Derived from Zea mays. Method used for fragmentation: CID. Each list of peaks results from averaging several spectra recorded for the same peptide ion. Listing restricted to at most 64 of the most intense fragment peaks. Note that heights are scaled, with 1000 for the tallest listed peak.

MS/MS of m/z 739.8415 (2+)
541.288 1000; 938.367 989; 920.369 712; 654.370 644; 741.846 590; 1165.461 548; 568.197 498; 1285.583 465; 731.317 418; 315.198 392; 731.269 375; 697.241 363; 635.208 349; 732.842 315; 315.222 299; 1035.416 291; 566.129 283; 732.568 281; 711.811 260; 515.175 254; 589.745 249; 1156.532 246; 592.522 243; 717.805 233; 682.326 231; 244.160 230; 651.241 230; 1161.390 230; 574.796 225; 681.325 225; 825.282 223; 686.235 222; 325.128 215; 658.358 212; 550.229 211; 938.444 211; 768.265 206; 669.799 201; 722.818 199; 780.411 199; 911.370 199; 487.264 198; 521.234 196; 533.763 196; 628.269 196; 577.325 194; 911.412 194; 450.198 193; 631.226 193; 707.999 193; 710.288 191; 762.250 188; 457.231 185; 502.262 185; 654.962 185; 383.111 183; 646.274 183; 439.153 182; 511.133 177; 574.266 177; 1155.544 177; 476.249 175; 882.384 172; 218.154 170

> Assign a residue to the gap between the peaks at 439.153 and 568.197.
The interval measures 129.044 and matches glutamate (E), residue mass 129.043.

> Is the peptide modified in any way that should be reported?
Negative.

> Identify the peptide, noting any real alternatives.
{"GHEDEQEIPEPAK": 0.99}

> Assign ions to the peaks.
y3 315.20
b4 439.15
y5 541.29
b5 568.20
y6 654.37
p-NH3^2 731.32
b7 825.28
b8-H2O 920.37
b8 938.37
b9 1035.42
y10 1155.54
y10+i 1156.53

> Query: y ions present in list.
y3, y5, y6 and y10.